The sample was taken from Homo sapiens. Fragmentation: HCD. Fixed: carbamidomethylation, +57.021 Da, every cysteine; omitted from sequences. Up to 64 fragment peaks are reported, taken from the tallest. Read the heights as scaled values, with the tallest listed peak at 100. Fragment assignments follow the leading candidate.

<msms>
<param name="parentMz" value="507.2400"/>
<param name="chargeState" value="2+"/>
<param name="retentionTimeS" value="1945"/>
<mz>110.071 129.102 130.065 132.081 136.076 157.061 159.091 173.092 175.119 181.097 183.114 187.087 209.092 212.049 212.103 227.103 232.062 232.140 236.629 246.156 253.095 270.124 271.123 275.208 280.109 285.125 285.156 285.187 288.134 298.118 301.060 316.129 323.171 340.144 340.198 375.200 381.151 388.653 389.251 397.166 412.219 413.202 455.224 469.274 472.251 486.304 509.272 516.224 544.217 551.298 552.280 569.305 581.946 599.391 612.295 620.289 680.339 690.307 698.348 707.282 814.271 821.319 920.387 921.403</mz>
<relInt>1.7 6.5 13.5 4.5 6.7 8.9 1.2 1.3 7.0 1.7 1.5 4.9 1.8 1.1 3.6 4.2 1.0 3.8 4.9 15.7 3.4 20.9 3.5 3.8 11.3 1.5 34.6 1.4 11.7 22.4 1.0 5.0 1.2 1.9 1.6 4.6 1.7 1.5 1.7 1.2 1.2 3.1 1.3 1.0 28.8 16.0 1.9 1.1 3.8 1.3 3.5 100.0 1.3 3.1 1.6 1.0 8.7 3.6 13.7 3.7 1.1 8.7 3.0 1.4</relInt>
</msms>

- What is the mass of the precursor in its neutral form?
  1012.465 Da = 2 × (m/z − 1.00728).

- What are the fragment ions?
  imm. W 159.091
y1 175.119
int. EP-H2O 209.092
int. EP 227.103
y4²⁺ 236.629
y2 246.156
y5²⁺ 285.156
a2 288.134
b2-H2O 298.118
b2 316.129
y3 375.200
y4-NH3 455.224
y4 472.251
y5-H2O 551.298
y5-NH3 552.280
y5 569.305
y6-H2O 680.339
y6 698.348

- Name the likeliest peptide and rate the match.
  1. EWEPPEAR | very high, 99%

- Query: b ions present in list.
  b2.

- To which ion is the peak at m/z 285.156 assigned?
  At m/z 285.156 the ion is y5²⁺, which denotes the last 5 residues (PPEAR), charge 2+.

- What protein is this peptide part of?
  Xaa-Arg dipeptidase (PM20D2, Q8IYS1), residues 90 to 97.